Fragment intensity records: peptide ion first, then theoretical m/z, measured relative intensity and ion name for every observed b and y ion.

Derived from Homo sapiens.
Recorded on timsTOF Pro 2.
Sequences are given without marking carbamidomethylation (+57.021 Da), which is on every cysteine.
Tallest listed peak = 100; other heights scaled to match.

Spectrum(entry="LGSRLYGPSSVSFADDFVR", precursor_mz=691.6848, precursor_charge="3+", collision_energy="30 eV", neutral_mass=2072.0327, peak_list=[(414.246,45,"b(4)"),(435.211,84,"y(7)(2+)"),(466.253,38,"b(9)(2+)"),(478.727,100,"y(8)(2+)"),(509.769,83,"b(10)(2+)"),(527.330,39,"b(5)"),(528.261,63,"y(9)(2+)"),(536.283,64,"y(4)"),(559.304,73,"b(11)(2+)"),(602.820,49,"b(12)(2+)"),(651.310,44,"y(5)"),(663.820,46,"y(12)(2+)"),(690.393,50,"b(6)"),(711.872,60,"b(14)(2+)"),(722.347,49,"y(6)"),(747.415,11,"b(7)"),(869.415,38,"y(7)"),(931.500,28,"b(9)"),(956.447,90,"y(8)"),(1018.532,11,"b(10)"),(1055.516,50,"y(9)"),(1117.600,36,"b(11)"),(1142.548,24,"y(10)"),(1204.632,11,"b(12)"),(1229.580,30,"y(11)"),(1383.654,35,"y(13)")])

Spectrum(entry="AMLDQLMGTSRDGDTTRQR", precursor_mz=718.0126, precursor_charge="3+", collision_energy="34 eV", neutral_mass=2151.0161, peak_list=[(316.169,36,"b(3)"),(331.191,60,"y(5)(2+)"),(417.215,51,"y(7)(2+)"),(431.196,13,"b(4)"),(474.728,60,"y(8)(2+)"),(675.329,100,"y(12)(2+)"),(740.850,70,"y(13)(2+)"),(797.392,98,"y(14)(2+)"),(803.379,40,"b(7)"),(861.421,63,"y(15)(2+)"),(975.477,34,"y(17)(2+)"),(1319.608,36,"b(12)")])

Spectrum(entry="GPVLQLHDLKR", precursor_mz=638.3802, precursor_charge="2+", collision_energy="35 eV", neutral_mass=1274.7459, peak_list=[(155.081,17,"b(2)"),(367.234,48,"b(4)"),(416.298,32,"y(3)"),(495.293,30,"b(5)"),(531.325,92,"y(4)"),(668.384,52,"y(5)"),(781.468,59,"y(6)"),(909.526,100,"y(7)"),(1022.611,32,"y(8)")])

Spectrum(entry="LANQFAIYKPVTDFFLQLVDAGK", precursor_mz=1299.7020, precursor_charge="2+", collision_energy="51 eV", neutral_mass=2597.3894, peak_list=[(489.267,71,"y(5)"),(645.336,61,"b(6)"),(758.420,26,"b(7)"),(1146.631,95,"b(10)"),(1677.921,100,"y(15)")])

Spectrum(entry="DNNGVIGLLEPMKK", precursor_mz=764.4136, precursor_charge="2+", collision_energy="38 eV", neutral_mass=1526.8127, peak_list=[(230.077,46,"b(2)"),(401.142,100,"b(4)"),(406.248,38,"y(3)"),(500.210,27,"b(5)"),(503.301,80,"y(4)"),(613.294,45,"b(6)"),(632.344,40,"y(5)"),(745.428,22,"y(6)"),(858.512,15,"y(7)"),(896.484,11,"b(9)"),(915.533,53,"y(8)"),(1025.526,11,"b(10)"),(1028.617,49,"y(9)"),(1127.686,27,"y(10)"),(1184.707,52,"y(11)")])

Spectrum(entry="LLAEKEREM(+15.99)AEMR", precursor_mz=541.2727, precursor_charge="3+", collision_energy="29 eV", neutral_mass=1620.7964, peak_list=[(227.175,30,"b(2)"),(298.213,39,"b(3)"),(306.159,92,"y(2)"),(435.202,51,"y(3)"),(469.713,45,"y(7)(2+)"),(506.239,45,"y(4)"),(534.234,47,"y(8)(2+)"),(555.350,18,"b(5)"),(598.282,61,"y(9)(2+)"),(658.829,16,"b(11)(2+)"),(662.803,100,"y(10)(2+)"),(698.321,87,"y(11)(2+)"),(754.863,36,"y(12)(2+)"),(782.317,9,"y(6)")])

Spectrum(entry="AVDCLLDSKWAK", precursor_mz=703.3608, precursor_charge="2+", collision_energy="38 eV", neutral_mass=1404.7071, peak_list=[(286.140,73,"b(3)"),(404.229,90,"y(3)"),(446.170,46,"b(4)"),(532.324,63,"y(4)"),(619.356,57,"y(5)"),(672.339,16,"b(6)"),(734.383,100,"y(6)"),(847.467,71,"y(7)"),(960.551,17,"y(8)"),(1120.582,75,"y(9)"),(1188.572,33,"b(10)"),(1235.609,65,"y(10)"),(1259.609,32,"b(11)")])

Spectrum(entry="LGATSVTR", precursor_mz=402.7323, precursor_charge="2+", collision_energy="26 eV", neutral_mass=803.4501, peak_list=[(276.167,44,"y(2)"),(462.267,38,"y(4)"),(563.315,100,"y(5)"),(634.352,29,"y(6)"),(691.373,47,"y(7)")])